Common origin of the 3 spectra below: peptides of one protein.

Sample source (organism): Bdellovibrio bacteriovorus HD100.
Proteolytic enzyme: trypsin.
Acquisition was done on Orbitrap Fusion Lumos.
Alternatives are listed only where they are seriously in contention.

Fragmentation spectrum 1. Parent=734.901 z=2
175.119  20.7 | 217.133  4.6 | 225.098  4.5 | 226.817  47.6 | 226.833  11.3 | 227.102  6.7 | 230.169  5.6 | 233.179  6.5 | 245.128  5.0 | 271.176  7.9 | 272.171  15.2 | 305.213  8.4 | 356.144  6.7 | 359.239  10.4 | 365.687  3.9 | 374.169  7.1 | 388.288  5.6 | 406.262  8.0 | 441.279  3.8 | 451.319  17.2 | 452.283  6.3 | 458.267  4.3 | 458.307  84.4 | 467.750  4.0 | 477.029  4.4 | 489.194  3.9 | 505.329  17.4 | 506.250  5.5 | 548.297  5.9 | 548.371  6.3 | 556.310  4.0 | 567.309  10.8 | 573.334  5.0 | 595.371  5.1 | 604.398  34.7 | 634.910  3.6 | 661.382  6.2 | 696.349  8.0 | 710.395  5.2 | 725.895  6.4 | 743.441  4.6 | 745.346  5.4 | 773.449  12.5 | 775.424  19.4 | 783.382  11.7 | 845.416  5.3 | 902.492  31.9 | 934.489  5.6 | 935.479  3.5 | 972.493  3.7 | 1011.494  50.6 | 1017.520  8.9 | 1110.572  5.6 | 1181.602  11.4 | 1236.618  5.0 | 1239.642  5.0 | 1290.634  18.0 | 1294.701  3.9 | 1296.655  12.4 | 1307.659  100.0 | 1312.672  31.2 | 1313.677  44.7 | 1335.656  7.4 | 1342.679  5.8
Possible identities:
1. [TMTpro]-FDESIDVALR: 0.99
Identified fragments: 175.119 y1 | 271.176 y2-NH3 | 305.213 whole tag | 359.239 y3 | 441.279 y4-NH3 | 452.283 b1 | 458.307 y4 | 556.310 y5-NH3 | 567.309 b2 | 573.334 y5 | 696.349 b3 | 725.895 prec-H2O++ | 773.449 y7 | 783.382 b4 | 902.492 y8 | 1011.494 b6 | 1017.520 y9 | 1110.572 b7 | 1181.602 b8

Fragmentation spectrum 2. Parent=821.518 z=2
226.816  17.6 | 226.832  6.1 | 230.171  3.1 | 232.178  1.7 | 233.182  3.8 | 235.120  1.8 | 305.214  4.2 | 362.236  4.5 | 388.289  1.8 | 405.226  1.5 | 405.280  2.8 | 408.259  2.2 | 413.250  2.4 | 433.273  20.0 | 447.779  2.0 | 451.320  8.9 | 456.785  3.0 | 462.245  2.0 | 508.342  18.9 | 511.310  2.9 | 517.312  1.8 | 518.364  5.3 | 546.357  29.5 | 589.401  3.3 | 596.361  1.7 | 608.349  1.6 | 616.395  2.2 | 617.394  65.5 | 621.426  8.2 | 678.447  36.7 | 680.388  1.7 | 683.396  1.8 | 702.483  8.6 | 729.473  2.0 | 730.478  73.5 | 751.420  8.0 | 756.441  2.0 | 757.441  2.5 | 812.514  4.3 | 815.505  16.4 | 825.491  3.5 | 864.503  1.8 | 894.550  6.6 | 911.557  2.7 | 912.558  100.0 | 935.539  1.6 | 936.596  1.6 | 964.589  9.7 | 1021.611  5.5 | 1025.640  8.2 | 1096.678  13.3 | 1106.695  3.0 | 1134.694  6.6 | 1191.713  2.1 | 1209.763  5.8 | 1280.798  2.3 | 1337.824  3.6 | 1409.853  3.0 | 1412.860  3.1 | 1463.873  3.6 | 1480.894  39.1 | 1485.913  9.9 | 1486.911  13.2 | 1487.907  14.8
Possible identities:
1. [TMTpro]-GAIALPHGLGK[TMTpro]: 0.99
Identified fragments: 235.120 internal-PH | 305.214 whole tag | 362.236 b1 | 405.226 internal-LPHG | 405.280 a2 | 408.259 y5++ | 433.273 b2 | 451.320 y1 | 456.785 y6++ | 462.245 internal-PHGLG | 508.342 y2 | 511.310 b8++ | 518.364 a3 | 546.357 b3 | 589.401 a4 | 596.361 b10++ | 617.394 b4 | 621.426 y3 | 678.447 y4 | 702.483 a5 | 730.478 b5 | 812.514 prec-H2O++ | 815.505 y5 | 912.558 y6 | 936.596 a7 | 964.589 b7 | 1021.611 b8 | 1025.640 y7 | 1096.678 y8 | 1106.695 a9 | 1134.694 b9 | 1191.713 b10 | 1209.763 y9 | 1280.798 y10

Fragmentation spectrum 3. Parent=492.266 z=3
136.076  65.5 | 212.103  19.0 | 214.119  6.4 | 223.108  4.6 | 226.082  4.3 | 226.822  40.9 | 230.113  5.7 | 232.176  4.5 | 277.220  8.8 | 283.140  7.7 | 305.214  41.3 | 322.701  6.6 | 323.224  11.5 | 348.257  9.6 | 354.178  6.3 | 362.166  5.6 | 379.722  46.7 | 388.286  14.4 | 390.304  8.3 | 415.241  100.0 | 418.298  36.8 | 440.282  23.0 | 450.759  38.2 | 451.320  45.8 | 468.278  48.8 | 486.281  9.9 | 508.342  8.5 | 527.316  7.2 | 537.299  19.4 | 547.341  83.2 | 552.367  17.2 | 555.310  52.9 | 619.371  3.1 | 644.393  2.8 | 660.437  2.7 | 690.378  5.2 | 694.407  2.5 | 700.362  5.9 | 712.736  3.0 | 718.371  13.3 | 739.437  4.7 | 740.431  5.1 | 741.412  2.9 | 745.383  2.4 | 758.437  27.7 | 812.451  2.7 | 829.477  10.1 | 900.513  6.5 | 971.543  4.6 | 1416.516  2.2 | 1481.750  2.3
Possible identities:
1. [TMTpro]-IEPNAAAAATGAN: 0.99
Identified fragments: 212.103 internal-ATG-H2O | 214.119 internal-AAA | 230.113 internal-ATG | 283.140 internal-PNA | 305.214 whole tag | 354.178 internal-PNAA | 362.166 y4 | 390.304 a1 | 418.298 b1 | 547.341 b2 | 644.393 b3 | 740.431 b4-H2O | 741.412 b4-NH3 | 758.437 b4 | 812.451 b5-NH3 | 829.477 b5 | 900.513 b6 | 971.543 b7

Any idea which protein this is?
Large ribosomal subunit protein uL1 (rplA, Q6MJ04).

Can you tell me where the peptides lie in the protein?
FDESIDVALR (36-45), GAIALPHGLGK (59-69), IEPNAAAAATGAN (222-234).

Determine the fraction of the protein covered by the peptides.
Coverage by residue: 34 of 234 (15%).